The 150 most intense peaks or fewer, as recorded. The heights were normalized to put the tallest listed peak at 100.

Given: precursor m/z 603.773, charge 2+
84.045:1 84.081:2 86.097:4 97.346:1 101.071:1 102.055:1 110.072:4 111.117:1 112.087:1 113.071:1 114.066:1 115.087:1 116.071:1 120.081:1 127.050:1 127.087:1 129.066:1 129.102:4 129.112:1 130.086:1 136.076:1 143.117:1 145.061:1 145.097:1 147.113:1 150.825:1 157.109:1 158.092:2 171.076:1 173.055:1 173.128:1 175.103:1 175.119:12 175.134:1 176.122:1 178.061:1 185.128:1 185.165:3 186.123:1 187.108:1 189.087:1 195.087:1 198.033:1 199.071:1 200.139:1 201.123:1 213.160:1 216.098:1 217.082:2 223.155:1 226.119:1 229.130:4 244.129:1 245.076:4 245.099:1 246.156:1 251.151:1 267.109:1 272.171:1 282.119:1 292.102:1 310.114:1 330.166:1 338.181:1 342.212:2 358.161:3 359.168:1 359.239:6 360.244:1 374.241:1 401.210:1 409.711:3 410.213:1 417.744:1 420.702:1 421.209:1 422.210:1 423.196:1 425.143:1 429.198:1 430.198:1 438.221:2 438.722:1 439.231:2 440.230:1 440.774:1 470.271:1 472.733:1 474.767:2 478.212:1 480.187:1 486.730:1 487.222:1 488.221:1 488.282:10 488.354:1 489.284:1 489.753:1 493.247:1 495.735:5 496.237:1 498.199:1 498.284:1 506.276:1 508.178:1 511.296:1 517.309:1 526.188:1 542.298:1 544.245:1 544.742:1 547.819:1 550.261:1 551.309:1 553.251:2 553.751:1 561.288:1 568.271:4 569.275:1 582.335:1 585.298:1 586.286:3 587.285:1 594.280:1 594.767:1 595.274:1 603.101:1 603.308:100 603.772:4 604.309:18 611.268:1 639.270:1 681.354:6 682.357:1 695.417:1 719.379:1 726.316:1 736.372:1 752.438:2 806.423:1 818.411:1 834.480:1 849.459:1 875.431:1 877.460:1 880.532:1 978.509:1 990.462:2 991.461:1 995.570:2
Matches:
- TDDGHLETYR [near certain]
Modified residues: none
Molecular formula: C50H75N15O20
Theoretical neutral mass: 1205.5313 Da
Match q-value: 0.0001
Order not fixed by the main ion series: none
Fragment ions:
| m/z | ion |
|---|---|
| 175.12 | y1 |
| 681.35 | y5 |
| 495.74 | y8^2 |
| 110.07 | imm H |
| 86.10 | imm L/I |
| 568.27 | y4 |
| 603.77 | parent^2 |
| 409.71 | y6^2 |
| 438.22 | y7^2 |
| 439.23 | y3 |
| 553.25 | y9^2 |
| 158.09 | y1-NH3 |
| 990.46 | y8 |
| 217.08 | b2 |
| 594.77 | parent-H2O^2 |
| 496.24 | y8^2 iso1 |
| 818.41 | y6 |
| 875.43 | y7 |
| 136.08 | imm Y |
| 310.11 | internal-DGH |
| 189.09 | a2 |
| 112.09 | imm R-NH3 |
| 682.36 | y5 iso1 |
| 438.72 | y7^2 iso1 |
| 195.09 | internal-GH |
| 486.73 | y8-H2O^2 |
| 991.46 | y8 iso1 |
| 410.21 | y6^2 iso1 |
| 526.19 | b5 |
| 102.06 | imm E |
| 84.05 | imm E-H2O |
| 544.25 | y9-H2O^2 |
| 157.11 | y1-H2O |
| 639.27 | b6 |
| 595.27 | parent-H2O^2 iso1 |
| 173.06 | internal-DG |
| 569.28 | y4 iso1 |
| 251.15 | internal-HL |
| 487.22 | y8-NH3^2 |
| 553.75 | y9^2 iso1 |
| 423.20 | internal-DGHL |
| 145.06 | internal-DG-CO |
| 338.18 | y2 |
| 176.12 | y1 iso1 |
| 550.26 | y4-H2O |
| 223.16 | internal-HL-CO |
| 440.23 | y3 iso1 |
| 129.11 | imm R |
| 508.18 | b5-H2O |
| 425.14 | internal-DDGH |
| 544.74 | y9-H2O^2 iso1 |
| 199.07 | b2-H2O |
Likely interfering peptide: LVDKGLAHNIK (2+, m/z 604.36): y1 147.11, b2 213.16, y3 374.24, y4 511.30, y5 582.34, y6 695.42, y7 752.44, b8 834.48, y8 880.53

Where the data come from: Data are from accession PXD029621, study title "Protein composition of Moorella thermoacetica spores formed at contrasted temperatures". This sample is of Moorella thermoacetica ATCC 39073 origin. Experimental condition: strain: ATCC 39073; material: spores; treatment: sporulation at 55 °C; medium: meat liver agar; extract: total spore protein extract. The digestion used trypsin. Tandem mass spectra were obtained on Exactive Plus by means of HCD fragmentation.